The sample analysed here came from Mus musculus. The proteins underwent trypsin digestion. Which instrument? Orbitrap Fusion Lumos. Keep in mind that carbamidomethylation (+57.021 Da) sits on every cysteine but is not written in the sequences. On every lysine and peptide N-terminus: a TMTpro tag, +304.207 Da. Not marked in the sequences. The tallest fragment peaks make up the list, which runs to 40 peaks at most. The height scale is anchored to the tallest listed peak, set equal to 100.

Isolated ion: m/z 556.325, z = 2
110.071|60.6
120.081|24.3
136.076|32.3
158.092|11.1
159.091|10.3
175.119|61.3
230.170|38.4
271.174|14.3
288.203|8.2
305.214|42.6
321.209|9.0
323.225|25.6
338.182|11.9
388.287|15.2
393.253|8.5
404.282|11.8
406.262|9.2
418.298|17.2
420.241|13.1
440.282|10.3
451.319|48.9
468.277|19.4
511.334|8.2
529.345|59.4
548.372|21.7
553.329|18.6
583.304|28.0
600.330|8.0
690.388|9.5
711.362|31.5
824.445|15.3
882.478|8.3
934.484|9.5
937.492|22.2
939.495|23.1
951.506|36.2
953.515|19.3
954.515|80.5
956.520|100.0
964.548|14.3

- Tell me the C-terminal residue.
  Arginine (R)

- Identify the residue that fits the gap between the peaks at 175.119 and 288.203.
  The gap is 113.084, which matches leucine or isoleucine (L/I), residue mass 113.084.

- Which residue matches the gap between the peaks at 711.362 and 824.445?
  gap=113.083; residue=leucine or isoleucine (L/I); residue mass=113.084

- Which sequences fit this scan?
    DGSFLIR 0.90

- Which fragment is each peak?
  y1 175.119, intact tag 305.214, b4 711.362, immonium F 120.081, b5 824.445, y2-NH3 271.174, b1 420.241, y1-NH3 158.092, y2 288.203

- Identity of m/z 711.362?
  m/z 711.362, ion b4, the first 4 residues (DGSF), charge 1+.